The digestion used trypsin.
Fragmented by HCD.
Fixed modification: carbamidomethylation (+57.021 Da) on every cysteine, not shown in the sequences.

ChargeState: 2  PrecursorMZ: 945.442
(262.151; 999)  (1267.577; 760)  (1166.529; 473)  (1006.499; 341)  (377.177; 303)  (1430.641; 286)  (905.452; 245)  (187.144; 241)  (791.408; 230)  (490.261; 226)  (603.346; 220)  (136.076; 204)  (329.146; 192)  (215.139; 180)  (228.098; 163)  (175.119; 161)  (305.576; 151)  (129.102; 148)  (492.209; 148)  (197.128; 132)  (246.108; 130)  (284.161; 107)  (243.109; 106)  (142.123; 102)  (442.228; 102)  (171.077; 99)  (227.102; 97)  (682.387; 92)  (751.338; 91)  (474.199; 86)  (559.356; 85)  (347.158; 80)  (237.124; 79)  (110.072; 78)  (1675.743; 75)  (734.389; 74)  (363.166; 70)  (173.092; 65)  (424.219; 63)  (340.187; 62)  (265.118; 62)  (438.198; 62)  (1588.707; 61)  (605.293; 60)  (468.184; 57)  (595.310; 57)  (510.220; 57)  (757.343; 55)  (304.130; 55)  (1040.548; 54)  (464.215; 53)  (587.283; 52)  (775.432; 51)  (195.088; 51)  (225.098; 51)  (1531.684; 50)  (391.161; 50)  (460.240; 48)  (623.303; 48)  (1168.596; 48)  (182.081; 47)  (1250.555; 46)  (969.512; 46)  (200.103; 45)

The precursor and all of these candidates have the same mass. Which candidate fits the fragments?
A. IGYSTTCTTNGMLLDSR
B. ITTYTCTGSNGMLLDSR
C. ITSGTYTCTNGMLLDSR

Answer C: ITSGTYTCTNGMLLDSR.

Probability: 99%
Peaks accounted for: y2 (262.15); y11 (1267.58); y10 (1166.53); y9 (1006.50); y3 (377.18); y12 (1430.64); y8 (905.45); a2 (187.14); y7 (791.41); y4 (490.26); y5 (603.35); Y immonium (136.08); b2 (215.14); internal-TSG-H2O (228.10); y1 (175.12); b2-H2O (197.13); internal-TSG (246.11); b3-H2O (284.16); b5-H2O (442.23); internal-TSGT (347.16); internal-TY-CO (237.12); y15 (1675.74); y6 (734.39); internal-TY (265.12); y14 (1588.71); b6-H2O (605.29); a6 (595.31); y13-H2O^2+ (757.34); y13 (1531.68); b5 (460.24); b6 (623.30); y11-NH3 (1250.56)